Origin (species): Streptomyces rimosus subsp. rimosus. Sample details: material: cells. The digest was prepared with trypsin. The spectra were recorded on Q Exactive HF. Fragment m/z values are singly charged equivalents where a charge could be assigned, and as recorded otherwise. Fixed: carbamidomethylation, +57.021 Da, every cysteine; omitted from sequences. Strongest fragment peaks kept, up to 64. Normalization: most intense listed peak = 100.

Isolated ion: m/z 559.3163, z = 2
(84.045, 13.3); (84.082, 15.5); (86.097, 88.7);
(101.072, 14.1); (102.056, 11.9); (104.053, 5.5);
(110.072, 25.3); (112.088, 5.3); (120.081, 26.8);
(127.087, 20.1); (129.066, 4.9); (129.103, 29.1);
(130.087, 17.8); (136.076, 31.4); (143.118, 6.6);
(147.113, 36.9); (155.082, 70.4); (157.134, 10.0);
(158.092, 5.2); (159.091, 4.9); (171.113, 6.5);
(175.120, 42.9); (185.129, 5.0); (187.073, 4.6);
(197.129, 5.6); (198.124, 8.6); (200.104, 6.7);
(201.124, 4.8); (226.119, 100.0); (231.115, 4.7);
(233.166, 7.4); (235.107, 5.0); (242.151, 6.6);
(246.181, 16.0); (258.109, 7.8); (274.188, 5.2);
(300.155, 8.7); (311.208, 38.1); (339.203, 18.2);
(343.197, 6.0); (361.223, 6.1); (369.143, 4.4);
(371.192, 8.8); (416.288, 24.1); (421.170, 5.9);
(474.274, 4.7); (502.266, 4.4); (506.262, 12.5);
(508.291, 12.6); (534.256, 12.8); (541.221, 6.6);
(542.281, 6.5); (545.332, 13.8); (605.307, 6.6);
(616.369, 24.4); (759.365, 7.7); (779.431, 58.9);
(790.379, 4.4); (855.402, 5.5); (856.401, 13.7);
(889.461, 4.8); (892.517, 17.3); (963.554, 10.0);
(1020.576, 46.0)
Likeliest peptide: PGAIYAEGLVK
Chance of being right: 99%
Chemical formula: C52H84N12O15; Calculated mass: 1116.6179 Da; Precursor error: +0.1 ppm; Explained intensity: 76%; Bond coverage: 10 of 10; Observed mass: 1116.618 Da; Residues whose order the peaks leave open: none
Assigned peaks: 84.045 immonium E-H2O | 84.082 immonium K-NH3 | 86.097 immonium L/I | 101.072 int(GA-CO) | 102.056 immonium E | 127.087 a2 | 129.066 int(GA) | 129.103 y1-H2O | 130.087 y1-NH3 | 136.076 immonium Y | 143.118 int(GL-CO) | 147.113 y1 | 155.082 b2 | 157.134 int(AI-CO) | 171.113 int(GL) | 185.129 int(AI) | 187.073 int(EG) | 198.124 a3 | 226.119 b3 | 235.107 int(YA) | 242.151 int(GAI) | 246.181 y2 | 258.109 int(AEG) | 300.155 int(EGL) | 311.208 a4 | 339.203 b4 | 371.192 int(AEGL) | 416.288 y4 | 421.170 int(YAEG) | 474.274 a5 | 502.266 b5 | 545.332 y5 | 616.369 y6 | 759.365 b8 | 779.431 y7 | 892.517 y8 | 963.554 y9 | 1020.576 y10